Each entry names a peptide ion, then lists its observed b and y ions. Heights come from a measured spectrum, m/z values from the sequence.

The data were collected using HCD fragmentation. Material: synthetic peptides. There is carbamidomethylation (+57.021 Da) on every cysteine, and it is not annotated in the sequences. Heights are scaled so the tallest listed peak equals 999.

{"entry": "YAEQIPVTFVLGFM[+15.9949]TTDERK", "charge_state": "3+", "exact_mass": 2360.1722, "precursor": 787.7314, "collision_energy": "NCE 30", "data": [[147.113,48,"y1"],[235.108,315,"b2"],[303.214,40,"y2"],[364.150,131,"b3"],[432.257,67,"y3"],[492.209,211,"b4"],[547.283,43,"y4"],[605.293,114,"b5"],[607.298,57,"y10++"],[648.331,30,"y5"],[702.346,28,"b6"],[730.366,52,"y12++"],[749.379,86,"y6"],[780.890,125,"y13++"],[878.951,999,"y15++"],[896.414,54,"y7"],[935.493,145,"y16++"],[999.522,68,"y17++"],[1064.043,43,"y18++"],[1099.562,31,"y19++"],[1100.504,240,"y9"],[1213.588,138,"y10"],[1312.657,52,"y11"],[1459.725,26,"y12"],[1560.773,27,"y13"],[1659.841,23,"y14"],[1756.894,34,"y15"]]}

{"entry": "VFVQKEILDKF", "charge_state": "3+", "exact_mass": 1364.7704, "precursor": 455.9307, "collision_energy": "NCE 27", "data": [[166.086,77,"y1"],[247.144,382,"b2"],[261.650,11,"y4++"],[294.181,180,"y2"],[318.192,9,"y5++"],[346.213,22,"b3"],[366.208,19,"b6++"],[409.208,128,"y3"],[446.761,60,"y7++"],[510.790,150,"y8++"],[522.292,192,"y4"],[560.324,999,"y9++"],[633.858,839,"y10++"],[635.376,88,"y5"],[731.409,102,"b6"],[764.419,143,"y6"],[844.493,25,"b7"],[892.514,297,"y7"],[1020.572,103,"y8"]]}

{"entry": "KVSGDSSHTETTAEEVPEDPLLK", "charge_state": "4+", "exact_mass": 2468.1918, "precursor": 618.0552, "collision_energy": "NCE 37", "data": [[147.113,377,"y1"],[228.171,107,"b2"],[260.197,224,"y2"],[406.232,763,"y7++"],[470.334,878,"y4"],[514.736,156,"b10++"],[565.260,169,"b11++"],[585.361,151,"y5"],[615.784,218,"b12++"],[651.302,237,"b13++"],[714.403,183,"y6"],[715.823,366,"b14++"],[780.345,163,"b15++"],[798.374,125,"b8"],[811.456,999,"y7"]]}